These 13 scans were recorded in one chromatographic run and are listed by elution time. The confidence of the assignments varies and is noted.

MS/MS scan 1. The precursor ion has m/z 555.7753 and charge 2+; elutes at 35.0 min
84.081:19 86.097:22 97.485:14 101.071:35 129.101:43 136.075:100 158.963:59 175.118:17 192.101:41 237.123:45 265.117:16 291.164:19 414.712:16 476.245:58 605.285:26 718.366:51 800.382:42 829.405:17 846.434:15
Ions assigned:
y3: 291.164
y5: 476.245
y6: 605.285
y7: 718.366
y8: 846.434
b2: 265.117
y1-H2O: 129.101
y8-NH3: 829.405
y8-H2O++: 414.712
a2: 237.123
Imm-K-NH3: 84.081
Imm-L/I: 86.097
Imm-Q: 101.071
Imm-Y: 136.075
Best candidate: YTQLEGQSGK, almost certain, 99%
Monoisotopic mass: 1109.5353 Da
Matched intensity: 74%
Backbone bonds with an ion: 5 of 9
Species: Saccharomyces cerevisiae

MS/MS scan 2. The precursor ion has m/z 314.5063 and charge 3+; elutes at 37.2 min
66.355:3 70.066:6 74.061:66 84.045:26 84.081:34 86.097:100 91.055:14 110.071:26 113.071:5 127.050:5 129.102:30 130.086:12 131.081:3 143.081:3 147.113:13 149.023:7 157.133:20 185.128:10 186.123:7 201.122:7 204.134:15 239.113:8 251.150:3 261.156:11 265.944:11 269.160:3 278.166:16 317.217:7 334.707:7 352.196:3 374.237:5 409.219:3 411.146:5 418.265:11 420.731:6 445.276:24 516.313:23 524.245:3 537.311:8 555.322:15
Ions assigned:
y1: 147.113
y1++: 74.061
y2: 204.134
y3: 317.217
y4: 418.265
y5: 555.322
y5++: 278.166
y6++: 334.707
y8++: 420.731
b5: 524.245
y1-H2O: 129.102
y1-NH3: 130.086
y2-H2O: 186.123
y4-NH3++: 201.122
y5-H2O: 537.311
y5-H2O++: 269.160
a2: 131.081
HT internal: 239.113
IH internal: 251.150
IHT internal: 352.196
HTLG internal: 409.219
Imm-K-NH3: 84.081
Imm-L/I: 86.097
Imm-H: 110.071
Best candidate: TGDIHTLGK, almost certain, 99%
Monoisotopic mass: 940.4978 Da
Matched intensity: 69%
Backbone bonds with an ion: 7 of 8
Species: Saccharomyces cerevisiae

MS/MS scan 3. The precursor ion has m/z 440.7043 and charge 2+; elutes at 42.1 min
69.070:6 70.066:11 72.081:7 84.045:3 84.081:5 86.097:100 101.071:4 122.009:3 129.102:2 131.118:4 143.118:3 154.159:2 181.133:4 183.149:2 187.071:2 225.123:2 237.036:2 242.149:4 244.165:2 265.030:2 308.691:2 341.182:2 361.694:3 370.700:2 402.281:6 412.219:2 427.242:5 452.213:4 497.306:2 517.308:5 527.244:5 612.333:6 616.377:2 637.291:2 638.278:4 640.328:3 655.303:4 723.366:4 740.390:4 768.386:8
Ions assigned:
y3: 402.281
y4: 517.308
y5: 616.377
y5++: 308.691
b2: 265.030
y1-H2O: 129.102
a1: 122.009
a2: 237.036
Imm-V: 72.081
Imm-K-NH3: 84.081
Best candidate: C[Methylthio]DVDVRK, highly likely, 90%
Monoisotopic mass: 879.3943 Da
Matched intensity: 15%
Backbone bonds with an ion: 3 of 6
Species: Saccharomyces cerevisiae

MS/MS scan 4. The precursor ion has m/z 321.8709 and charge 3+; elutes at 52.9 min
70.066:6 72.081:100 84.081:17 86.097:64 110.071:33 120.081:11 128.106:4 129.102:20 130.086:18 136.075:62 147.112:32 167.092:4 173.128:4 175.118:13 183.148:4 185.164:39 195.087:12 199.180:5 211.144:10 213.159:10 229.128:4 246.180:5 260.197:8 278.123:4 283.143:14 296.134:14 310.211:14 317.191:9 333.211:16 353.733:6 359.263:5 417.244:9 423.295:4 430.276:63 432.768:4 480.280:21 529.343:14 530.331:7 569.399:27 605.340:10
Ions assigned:
y1: 147.112
y2: 260.197
y3: 359.263
y5: 569.399
y6++: 353.733
y8++: 432.768
b6: 605.340
y1-H2O: 129.102
y1-NH3: 130.086
a2: 173.128
GH-CO internal: 167.092
PL-CO internal: 183.148
LV-CO internal: 185.164
GH internal: 195.087
PL internal: 211.144
LV internal: 213.159
TGH-H2O internal: 278.123
TGH internal: 296.134
PLV internal: 310.211
PLVL internal: 423.295
Imm-P: 70.066
Imm-V: 72.081
Imm-K-NH3: 84.081
Imm-L/I: 86.097
Imm-H: 110.071
Best candidate: VTGHPLVLK, almost certain, 99%
Monoisotopic mass: 962.5913 Da
Matched intensity: 65%
Backbone bonds with an ion: 6 of 8
Species: Saccharomyces cerevisiae

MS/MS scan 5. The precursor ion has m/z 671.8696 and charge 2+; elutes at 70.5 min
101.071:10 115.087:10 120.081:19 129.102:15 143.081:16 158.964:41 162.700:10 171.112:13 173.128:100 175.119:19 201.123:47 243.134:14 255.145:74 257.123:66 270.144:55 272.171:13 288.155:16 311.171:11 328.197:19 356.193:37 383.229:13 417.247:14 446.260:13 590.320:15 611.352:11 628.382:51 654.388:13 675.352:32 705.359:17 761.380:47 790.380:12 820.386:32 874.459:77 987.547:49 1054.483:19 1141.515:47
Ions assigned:
y4: 417.247
y7: 761.380
y8: 874.459
y9: 987.547
b2: 143.081
b3: 257.123
b4: 356.193
y1-H2O: 129.102
a2: 115.087
a4: 328.197
Best candidate: AANVLITNEGNVK, almost certain, 99%
Monoisotopic mass: 1341.7252 Da
Matched intensity: 33%
Backbone bonds with an ion: 6 of 12
Species: Saccharomyces cerevisiae

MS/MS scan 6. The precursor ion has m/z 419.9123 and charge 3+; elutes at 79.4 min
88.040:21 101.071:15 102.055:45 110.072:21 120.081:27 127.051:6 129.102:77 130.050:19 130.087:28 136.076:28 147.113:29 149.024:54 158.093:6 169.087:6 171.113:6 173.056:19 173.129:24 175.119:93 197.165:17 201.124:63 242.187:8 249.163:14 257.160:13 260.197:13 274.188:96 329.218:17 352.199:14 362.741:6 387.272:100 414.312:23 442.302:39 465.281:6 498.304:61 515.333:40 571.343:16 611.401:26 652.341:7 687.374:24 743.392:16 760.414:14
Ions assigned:
y1: 175.119
y2: 274.188
y3: 387.272
y4: 515.333
y6: 687.374
b2: 242.187
b3: 329.218
b4: 442.302
b5: 571.343
b7: 743.392
y1-NH3: 158.093
y2-NH3: 257.160
y4-NH3: 498.304
GD internal: 173.056
IS-CO internal: 173.129
IS internal: 201.124
Imm-D: 88.040
Imm-Q: 101.071
Imm-E: 102.055
Best candidate: KISLEGDQLVR, almost certain, 99%
Monoisotopic mass: 1256.7089 Da
Matched intensity: 62%
Backbone bonds with an ion: 8 of 10
Species: Saccharomyces cerevisiae

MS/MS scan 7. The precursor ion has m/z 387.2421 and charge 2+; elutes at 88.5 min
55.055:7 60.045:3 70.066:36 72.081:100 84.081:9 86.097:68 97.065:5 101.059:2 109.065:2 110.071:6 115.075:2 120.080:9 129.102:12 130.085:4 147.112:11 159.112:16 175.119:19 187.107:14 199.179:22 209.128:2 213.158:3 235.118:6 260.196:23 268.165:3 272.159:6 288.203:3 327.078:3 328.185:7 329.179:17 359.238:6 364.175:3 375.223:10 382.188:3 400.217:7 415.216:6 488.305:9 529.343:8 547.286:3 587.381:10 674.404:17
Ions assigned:
y1: 147.112
y2: 260.196
y3: 375.223
y4: 488.305
y6: 674.404
b2: 187.107
y1-H2O: 129.102
y1-NH3: 130.085
b3-H2O: 268.165
a2: 159.112
VL internal: 213.158
VLD internal: 328.185
SVLD internal: 415.216
Imm-S: 60.045
Imm-V: 72.081
Imm-K-NH3: 84.081
Imm-L/I: 86.097
Best candidate: VSVLDLK, almost certain, 99%
Monoisotopic mass: 772.4695 Da
Matched intensity: 62%
Backbone bonds with an ion: 6 of 6
Species: Saccharomyces cerevisiae

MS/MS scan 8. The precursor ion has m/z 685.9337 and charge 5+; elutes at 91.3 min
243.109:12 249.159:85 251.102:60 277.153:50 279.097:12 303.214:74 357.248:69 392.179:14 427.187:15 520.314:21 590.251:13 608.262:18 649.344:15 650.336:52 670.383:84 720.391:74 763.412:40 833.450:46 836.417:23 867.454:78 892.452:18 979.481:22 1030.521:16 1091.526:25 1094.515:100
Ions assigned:
y3: 357.248
y4: 520.314
y5: 649.344
y6: 720.391
y7: 867.454
Best candidate: VKNHLHM[Oxidation]SSHQLKNEESGEEDIFAEYPIK, about even, 60%

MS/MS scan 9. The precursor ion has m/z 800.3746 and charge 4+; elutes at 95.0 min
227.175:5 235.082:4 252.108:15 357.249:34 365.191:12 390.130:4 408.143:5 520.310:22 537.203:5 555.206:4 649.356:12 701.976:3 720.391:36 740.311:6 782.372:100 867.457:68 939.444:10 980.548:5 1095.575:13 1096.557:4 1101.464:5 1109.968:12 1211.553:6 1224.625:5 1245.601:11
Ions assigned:
y3: 357.249
y4: 520.310
y5: 649.356
y6: 720.391
y7: 867.457
y8: 980.548
y9: 1095.575
y10: 1224.625
b2: 252.108
b3: 365.191
b18+++: 701.976
b19++: 1109.968
b19+++: 740.311
b2-NH3: 235.082
b19-NH3++: 1101.464
Best candidate: NHLHM[Oxidation]SSHQLKNEESGEEDIFAEYPIK, highly likely, 90%
Monoisotopic mass: 3197.4724 Da
Matched intensity: 62%
Backbone bonds with an ion: 10 of 26
Species: Saccharomyces cerevisiae

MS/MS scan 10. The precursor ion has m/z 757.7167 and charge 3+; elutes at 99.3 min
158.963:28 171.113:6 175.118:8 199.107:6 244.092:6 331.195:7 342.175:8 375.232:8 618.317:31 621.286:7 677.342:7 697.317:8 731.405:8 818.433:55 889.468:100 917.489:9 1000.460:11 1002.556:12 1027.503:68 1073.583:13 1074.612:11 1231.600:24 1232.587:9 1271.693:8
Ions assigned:
y1: 175.118
y3: 375.232
y5: 618.317
y6: 731.405
y7: 818.433
y8: 889.468
y9: 1002.556
y10: 1073.583
y12: 1271.693
b9: 1000.460
PT-CO internal: 171.113
PT internal: 199.107
NE internal: 244.092
Best candidate: DGGYKHVNEPTAIASLQDTVR, highly likely, 90%
Monoisotopic mass: 2270.1291 Da
Matched intensity: 60%
Backbone bonds with an ion: 9 of 20
Species: Saccharomyces cerevisiae

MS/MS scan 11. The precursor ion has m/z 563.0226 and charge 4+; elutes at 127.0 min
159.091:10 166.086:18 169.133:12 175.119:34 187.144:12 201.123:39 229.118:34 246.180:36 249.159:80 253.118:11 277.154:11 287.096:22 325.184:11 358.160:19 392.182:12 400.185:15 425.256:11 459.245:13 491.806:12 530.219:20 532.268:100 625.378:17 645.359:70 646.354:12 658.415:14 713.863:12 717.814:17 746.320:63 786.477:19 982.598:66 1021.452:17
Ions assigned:
y2: 246.180
y5: 532.268
y6: 645.359
b9++: 530.219
b12++: 717.814
b13++: 746.320
GND internal: 287.096
IGND internal: 400.185
Best candidate: ALC[Methylthio]HTSDREIFDGIIGNDVK, highly likely, 90%
Monoisotopic mass: 2248.0616 Da
Matched intensity: 41%
Backbone bonds with an ion: 6 of 19
Species: Saccharomyces cerevisiae

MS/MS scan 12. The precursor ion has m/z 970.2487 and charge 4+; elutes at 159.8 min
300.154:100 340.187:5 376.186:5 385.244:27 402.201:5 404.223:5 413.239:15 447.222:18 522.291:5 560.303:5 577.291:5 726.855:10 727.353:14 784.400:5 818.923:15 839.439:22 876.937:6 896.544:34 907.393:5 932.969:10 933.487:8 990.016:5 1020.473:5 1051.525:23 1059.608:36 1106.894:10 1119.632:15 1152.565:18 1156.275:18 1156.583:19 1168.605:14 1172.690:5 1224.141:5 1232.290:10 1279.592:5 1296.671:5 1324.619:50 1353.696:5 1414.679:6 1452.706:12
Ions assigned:
y3: 404.223
y7: 839.439
y9: 1051.525
y10: 1152.565
y12: 1324.619
y13: 1452.706
y13++: 726.855
y15++: 818.923
y17++: 932.969
y22++: 1168.605
y24++: 1296.671
y30+++: 1106.894
b3: 300.154
b4: 413.239
b5: 560.303
b12: 1414.679
y23-NH3++: 1224.141
a4: 385.244
DLF internal: 376.186
ADLF internal: 447.222
y13++ isotope: 727.353
Best candidate: IADLFFSQNHIQQGTSLLLDALKGDTPDQGHLQTR, highly likely, 90%
Monoisotopic mass: 3876.9759 Da
Matched intensity: 66%
Backbone bonds with an ion: 14 of 34
Species: Saccharomyces cerevisiae

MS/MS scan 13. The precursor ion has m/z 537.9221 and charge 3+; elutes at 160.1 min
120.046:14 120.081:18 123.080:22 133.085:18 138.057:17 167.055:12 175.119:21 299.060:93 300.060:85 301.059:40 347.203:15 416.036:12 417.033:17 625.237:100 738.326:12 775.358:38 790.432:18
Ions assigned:
y1: 175.119
y3: 347.203
y5: 625.237
y6: 738.326
b7: 775.358
Imm-F: 120.081
Best candidate: SPSQFIDVLC[Methylthio]ETAR, highly likely, 90%
Monoisotopic mass: 1610.7433 Da
Matched intensity: 37%
Backbone bonds with an ion: 5 of 13
Species: Saccharomyces cerevisiae

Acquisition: Organism: Saccharomyces cerevisiae. Experimental condition: material: whole cell lysate, affinity pulldown eluate; medium: YPD; time: mid-exponential phase. Digestion: trypsin. Spectrometer: Q Exactive.